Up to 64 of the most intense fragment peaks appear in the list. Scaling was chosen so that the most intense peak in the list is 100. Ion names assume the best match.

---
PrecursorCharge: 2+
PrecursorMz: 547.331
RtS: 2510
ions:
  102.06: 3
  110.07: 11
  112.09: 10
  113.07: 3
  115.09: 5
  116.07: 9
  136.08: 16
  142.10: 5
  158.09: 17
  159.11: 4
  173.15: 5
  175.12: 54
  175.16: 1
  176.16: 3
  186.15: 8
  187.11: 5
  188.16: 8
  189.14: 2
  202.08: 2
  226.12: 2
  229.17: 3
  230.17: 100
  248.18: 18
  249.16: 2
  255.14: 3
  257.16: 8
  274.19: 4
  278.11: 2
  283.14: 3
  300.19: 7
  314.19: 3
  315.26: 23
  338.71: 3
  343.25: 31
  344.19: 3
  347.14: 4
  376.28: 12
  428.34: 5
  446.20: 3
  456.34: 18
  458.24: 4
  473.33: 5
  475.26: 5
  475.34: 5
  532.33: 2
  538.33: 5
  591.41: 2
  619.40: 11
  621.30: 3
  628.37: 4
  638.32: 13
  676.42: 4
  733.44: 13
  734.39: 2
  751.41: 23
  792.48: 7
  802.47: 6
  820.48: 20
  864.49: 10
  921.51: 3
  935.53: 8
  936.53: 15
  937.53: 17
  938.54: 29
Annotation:
230.17 → tag ion
175.12 → y1
343.25 → b1
315.26 → a1
751.41 → y7
820.48 → b6
456.34 → b2
158.09 → y1-NH3
136.08 → immonium Y
733.44 → b5
638.32 → y6
619.40 → b3
112.09 → immonium R-NH3
257.16 → y2-NH3
792.48 → a6
802.47 → b6-H2O
475.26 → y5
428.34 → a2
538.33 → precursor-H2O++
187.11 → internal-SV
676.42 → b4
458.24 → y5-NH3
159.11 → internal-SV-CO
274.19 → y2
344.19 → y3-NH3
621.30 → y6-NH3
278.11 → internal-YGG
202.08 → internal-GGS
591.41 → a3
734.39 → y7-NH3
Likeliest peptide: (tmt)-IIYGGSVR (0.99)
Molecular formula: C47[13C]4H85N12[15N]O13; Bonds covered: 7 of 7; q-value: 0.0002; Species: Oreochromis niloticus; Precursor neutral mass: 1092.647 Da

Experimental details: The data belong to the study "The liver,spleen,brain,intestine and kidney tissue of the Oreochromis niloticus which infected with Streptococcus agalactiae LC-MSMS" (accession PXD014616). The analysed material came from Oreochromis niloticus niloticus. Recorded for this sample: fraction: 10. Protease: trypsin. Acquisition: HCD on Q Exactive.